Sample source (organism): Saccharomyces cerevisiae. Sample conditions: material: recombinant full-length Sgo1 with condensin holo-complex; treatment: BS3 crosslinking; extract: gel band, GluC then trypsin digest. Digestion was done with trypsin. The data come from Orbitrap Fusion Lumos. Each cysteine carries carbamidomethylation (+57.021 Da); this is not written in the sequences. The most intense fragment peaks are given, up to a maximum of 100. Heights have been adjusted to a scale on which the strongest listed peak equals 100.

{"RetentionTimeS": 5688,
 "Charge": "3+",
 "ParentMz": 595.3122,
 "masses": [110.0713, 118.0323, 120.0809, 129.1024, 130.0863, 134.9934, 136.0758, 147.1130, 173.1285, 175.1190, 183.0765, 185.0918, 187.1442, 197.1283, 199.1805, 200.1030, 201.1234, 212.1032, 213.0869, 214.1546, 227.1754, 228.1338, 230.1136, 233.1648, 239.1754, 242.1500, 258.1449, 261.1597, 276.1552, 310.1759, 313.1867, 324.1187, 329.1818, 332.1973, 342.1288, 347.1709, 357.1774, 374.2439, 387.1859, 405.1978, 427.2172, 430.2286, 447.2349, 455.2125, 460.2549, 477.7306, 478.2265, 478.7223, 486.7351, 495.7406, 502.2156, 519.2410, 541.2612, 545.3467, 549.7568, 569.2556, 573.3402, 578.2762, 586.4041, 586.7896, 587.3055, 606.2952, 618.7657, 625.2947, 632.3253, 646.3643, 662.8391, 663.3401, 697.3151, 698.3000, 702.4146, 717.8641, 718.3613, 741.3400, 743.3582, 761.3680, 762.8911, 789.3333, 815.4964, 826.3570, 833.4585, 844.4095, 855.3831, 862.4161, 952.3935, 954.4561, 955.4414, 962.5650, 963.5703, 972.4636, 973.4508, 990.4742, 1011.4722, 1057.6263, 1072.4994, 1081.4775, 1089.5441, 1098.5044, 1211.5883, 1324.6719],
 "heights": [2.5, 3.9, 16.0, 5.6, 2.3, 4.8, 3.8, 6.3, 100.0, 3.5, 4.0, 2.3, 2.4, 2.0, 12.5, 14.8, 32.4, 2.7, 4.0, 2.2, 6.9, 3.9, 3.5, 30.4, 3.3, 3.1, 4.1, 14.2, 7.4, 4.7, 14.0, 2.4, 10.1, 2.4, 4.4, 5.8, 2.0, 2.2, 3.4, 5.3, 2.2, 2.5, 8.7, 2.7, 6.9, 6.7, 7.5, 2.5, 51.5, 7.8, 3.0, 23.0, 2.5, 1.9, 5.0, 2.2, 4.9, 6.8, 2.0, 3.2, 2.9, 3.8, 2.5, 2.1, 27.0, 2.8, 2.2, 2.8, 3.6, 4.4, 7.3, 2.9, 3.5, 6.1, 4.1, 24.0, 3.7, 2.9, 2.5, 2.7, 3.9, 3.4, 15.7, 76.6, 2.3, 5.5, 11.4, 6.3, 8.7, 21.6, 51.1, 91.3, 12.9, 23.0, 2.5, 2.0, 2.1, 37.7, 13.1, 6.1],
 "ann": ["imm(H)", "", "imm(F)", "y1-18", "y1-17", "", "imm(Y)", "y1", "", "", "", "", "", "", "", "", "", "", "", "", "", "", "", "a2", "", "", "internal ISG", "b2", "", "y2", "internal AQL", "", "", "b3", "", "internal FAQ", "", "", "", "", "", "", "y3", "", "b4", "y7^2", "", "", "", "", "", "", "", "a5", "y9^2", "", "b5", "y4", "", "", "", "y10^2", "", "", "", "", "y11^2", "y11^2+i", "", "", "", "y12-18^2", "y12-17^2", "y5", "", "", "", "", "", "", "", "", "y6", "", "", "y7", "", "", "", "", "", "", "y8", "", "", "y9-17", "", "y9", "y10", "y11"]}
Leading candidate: LFAQLISGVNYMHYK [confident]
Elemental formula: C84H126N20O21S | Theoretical neutral mass: 1782.9127 Da | Precursor error: +1.2 ppm | Explained intensity: 26% | Backbone bonds with an ion: 13 of 14 | Protein match: Serine/threonine-protein kinase KIN4 (KIN4, Q01919) | Organism: Saccharomyces cerevisiae | Residues whose order the peaks leave open: L1-F2